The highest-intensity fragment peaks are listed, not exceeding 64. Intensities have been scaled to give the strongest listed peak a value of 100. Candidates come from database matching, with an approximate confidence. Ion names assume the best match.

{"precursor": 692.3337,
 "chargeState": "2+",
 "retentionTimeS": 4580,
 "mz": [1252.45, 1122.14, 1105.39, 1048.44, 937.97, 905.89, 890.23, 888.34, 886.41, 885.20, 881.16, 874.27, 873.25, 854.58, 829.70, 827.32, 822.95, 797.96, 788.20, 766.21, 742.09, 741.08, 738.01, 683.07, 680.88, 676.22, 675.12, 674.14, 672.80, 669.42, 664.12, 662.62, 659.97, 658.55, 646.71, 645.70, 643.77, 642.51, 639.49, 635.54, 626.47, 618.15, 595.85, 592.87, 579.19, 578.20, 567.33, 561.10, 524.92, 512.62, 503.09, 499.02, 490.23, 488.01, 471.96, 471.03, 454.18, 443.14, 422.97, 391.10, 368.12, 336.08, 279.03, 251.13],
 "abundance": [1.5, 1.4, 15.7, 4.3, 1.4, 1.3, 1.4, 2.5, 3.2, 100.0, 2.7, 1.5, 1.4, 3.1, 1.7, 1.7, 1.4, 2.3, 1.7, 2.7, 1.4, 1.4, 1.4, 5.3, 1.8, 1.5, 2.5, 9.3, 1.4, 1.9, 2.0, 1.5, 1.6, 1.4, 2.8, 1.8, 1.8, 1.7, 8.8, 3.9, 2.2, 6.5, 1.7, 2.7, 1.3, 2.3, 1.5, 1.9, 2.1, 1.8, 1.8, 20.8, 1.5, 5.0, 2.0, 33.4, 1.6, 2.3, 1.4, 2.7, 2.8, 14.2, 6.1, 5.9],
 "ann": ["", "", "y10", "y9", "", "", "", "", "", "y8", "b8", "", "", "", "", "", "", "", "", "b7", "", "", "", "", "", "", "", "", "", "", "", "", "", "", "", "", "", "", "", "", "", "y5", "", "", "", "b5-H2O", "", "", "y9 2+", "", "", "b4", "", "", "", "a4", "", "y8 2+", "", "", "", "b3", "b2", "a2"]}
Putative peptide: MFGYPGIDLQDK 0.99
Explained intensity: 66%; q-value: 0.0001; Precursor neutral mass: 1382.653 Da; Stretches of unproven order: M1-F2, P5-I7, L9-K12

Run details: The protease here was trypsin. The mass spectrometer used was Orbitrap Fusion Lumos, with CID as the fragmentation method. Fragment tolerance: 0.5 m/z.